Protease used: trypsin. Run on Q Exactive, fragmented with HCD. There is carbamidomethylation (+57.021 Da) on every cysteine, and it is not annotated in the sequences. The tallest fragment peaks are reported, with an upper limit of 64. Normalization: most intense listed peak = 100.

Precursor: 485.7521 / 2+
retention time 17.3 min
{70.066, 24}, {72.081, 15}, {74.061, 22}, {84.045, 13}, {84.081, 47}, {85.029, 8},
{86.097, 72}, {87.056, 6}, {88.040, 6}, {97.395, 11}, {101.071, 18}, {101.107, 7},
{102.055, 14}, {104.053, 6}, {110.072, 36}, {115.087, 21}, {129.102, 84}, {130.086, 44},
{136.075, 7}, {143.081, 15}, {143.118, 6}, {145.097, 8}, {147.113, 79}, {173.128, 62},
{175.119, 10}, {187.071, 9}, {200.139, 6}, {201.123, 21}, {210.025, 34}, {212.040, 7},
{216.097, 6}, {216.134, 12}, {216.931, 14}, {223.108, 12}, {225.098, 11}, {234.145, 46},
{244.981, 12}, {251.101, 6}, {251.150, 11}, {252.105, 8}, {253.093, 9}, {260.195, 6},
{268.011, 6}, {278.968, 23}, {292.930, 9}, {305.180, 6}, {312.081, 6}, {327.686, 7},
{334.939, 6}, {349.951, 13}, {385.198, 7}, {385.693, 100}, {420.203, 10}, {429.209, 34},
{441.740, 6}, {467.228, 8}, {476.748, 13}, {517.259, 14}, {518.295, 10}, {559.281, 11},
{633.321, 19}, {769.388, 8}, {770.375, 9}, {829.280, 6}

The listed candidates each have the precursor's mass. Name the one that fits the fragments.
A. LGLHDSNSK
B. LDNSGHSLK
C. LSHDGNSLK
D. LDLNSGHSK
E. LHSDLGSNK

C
Tally of matched b and y ions: 3 for A, 3 for B, 8 for C, 3 for D and 5 for E.

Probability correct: 0.99
Fragment ions: imm. K-NH3 84.081, imm. L/I 86.097, imm. N 87.056, imm. D 88.040, imm. K 101.107, imm. H 110.072, y1-H2O 129.102, y1-NH3 130.086, y1 147.113, a2 173.128, b2 201.123, int(SH) 225.098, int(HD) 253.093, y2 260.195, y7++ 385.693, y8-H2O++ 420.203, y8++ 429.209, prec-H2O++ 476.748, y5 518.295, y6 633.321, y7 770.375